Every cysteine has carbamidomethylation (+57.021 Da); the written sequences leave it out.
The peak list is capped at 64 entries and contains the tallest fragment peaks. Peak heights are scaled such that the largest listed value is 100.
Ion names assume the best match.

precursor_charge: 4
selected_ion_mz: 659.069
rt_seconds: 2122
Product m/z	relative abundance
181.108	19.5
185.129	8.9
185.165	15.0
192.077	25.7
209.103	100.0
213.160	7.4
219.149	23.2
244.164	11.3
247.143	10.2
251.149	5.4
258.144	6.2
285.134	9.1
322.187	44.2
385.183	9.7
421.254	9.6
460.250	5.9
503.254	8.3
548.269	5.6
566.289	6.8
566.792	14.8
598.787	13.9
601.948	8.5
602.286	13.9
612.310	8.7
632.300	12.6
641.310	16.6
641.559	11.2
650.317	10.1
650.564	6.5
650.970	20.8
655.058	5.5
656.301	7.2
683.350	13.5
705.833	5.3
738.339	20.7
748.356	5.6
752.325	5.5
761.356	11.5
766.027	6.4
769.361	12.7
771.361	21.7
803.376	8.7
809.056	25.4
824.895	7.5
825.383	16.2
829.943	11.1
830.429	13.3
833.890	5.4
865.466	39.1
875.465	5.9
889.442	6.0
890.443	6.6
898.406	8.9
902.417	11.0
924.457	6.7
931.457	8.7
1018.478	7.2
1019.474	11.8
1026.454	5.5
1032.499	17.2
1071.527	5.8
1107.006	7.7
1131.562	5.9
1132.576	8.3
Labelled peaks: 503.254 = y4; 632.300 = y5; 769.361 = y6; 385.183 = y6++; 898.406 = y7; 1026.454 = y8; 598.787 = y10++; 656.301 = y11++; 705.833 = y12++; 833.890 = y14++; 902.417 = y15++; 601.948 = y15+++; 650.970 = y16+++; 1107.006 = y18++; 738.339 = y18+++; 771.361 = y19+++; 809.056 = y20+++; 641.310 = y21++++; 209.103 = b2; 322.187 = b3; 421.254 = b4; 683.350 = b6; 830.429 = b7; 548.269 = b9++; 612.310 = b10++; 258.144 = y2-NH3; 752.325 = y6-NH3; 761.356 = y13-NH3++; 824.895 = y14-H2O++; 825.383 = y14-NH3++; 181.108 = a2; 185.165 = internal LV-CO; 213.160 = internal LV; 219.149 = internal VF-CO; 247.143 = internal VF; 251.149 = internal HL; 285.134 = internal FH; 602.286 = y15+++ iso1; 641.559 = y21++++ iso1
Peptide call: AHLVFDFHQQVDGLQEHENNQK
Chance of being right: 99%
Modified residues: none | Monoisotopic mass: 2632.2419 Da | Bond coverage: 16 of 21 | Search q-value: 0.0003 | Precursor neutral mass: 2632.247 Da

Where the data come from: The material is from Psylliodes chrysocephalus. The sample: material: whole body, adult females (pool of 4). Proteins were digested with trypsin. The instrument in this experiment was Q Exactive; ions were fragmented by HCD.